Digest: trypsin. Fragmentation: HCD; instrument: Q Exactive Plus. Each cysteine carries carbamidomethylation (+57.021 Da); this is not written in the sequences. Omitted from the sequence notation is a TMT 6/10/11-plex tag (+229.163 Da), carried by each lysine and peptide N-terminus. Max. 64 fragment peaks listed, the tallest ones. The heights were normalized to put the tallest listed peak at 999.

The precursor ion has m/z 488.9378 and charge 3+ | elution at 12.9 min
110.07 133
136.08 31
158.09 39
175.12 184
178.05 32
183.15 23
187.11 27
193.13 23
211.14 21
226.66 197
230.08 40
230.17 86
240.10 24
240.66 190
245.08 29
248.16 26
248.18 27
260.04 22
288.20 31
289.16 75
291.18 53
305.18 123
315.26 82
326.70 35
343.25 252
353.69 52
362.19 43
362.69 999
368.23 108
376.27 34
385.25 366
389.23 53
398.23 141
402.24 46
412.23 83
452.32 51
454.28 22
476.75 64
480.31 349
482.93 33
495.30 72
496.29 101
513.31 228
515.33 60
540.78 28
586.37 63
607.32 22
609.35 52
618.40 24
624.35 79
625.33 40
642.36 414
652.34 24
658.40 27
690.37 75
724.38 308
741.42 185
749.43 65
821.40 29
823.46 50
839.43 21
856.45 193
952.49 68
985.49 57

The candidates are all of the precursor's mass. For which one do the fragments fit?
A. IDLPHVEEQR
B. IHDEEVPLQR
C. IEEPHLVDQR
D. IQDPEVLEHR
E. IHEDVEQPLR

Answer: E, IHEDVEQPLR.

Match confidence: 0.99
Fragment assignments: imm. H (110.07); y1-NH3 (158.09); y1 (175.12); int(PL-CO) (183.15); y3++ (193.13); int(PL) (211.14); tag ion (230.17); b2++ (240.66); int(ED) (245.08); y2 (288.20); b3++ (305.18); a1 (315.26); b1 (343.25); b4-H2O++ (353.69); b4++ (362.69); y3-NH3 (368.23); y3 (385.25); b5++ (412.23); a2 (452.32); b6++ (476.75); b2 (480.31); parent-H2O+++ (482.93); y4-H2O (495.30); y4-NH3 (496.29); y4 (513.31); b7++ (540.78); b3 (609.35); y5-H2O (624.35); y5-NH3 (625.33); y5 (642.36); b4 (724.38); y6 (741.42); b5 (823.46); y7-NH3 (839.43); y7 (856.45); b6 (952.49); y8 (985.49)